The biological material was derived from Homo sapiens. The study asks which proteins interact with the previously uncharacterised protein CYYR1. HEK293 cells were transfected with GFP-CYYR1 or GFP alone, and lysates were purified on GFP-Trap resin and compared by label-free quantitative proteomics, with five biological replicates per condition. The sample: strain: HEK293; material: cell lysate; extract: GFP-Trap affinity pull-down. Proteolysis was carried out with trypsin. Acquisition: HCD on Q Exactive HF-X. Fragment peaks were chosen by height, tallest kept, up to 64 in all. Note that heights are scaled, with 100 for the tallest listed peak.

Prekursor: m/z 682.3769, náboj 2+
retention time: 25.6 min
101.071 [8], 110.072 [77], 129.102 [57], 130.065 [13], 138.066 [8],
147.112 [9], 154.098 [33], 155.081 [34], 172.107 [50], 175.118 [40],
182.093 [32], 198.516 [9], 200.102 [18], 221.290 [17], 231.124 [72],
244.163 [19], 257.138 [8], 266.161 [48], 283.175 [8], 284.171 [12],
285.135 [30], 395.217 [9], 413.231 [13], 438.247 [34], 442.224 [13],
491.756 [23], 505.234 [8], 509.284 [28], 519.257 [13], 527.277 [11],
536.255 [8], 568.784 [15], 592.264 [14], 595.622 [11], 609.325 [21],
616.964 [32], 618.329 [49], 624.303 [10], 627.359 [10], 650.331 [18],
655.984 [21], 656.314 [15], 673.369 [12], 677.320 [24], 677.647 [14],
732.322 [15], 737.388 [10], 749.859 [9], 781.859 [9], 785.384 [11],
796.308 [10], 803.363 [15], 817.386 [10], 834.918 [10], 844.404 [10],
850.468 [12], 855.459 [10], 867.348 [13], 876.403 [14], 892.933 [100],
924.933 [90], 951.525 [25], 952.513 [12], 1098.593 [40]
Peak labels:
147.112,y1
284.171,y2
438.247,y4
509.284,y5
624.303,y6
737.388,y7
850.468,y8
951.525,y9
1098.593,y10
618.329,y11^2
266.161,b2
413.231,b3
627.359,b5
855.459,b7
609.325,b11^2
129.102,y1-18
395.217,b3-18
673.369,precursor-18^2
110.072,immonium H
Suggested sequence: KHFTILDAPGHK
Est. probability: 99%
Mods: none
Formula: C63H98N18O16
Theoretical neutral mass: 1362.7408 Da
Precursor error: -1.2 ppm
Measured neutral mass: 1362.739 Da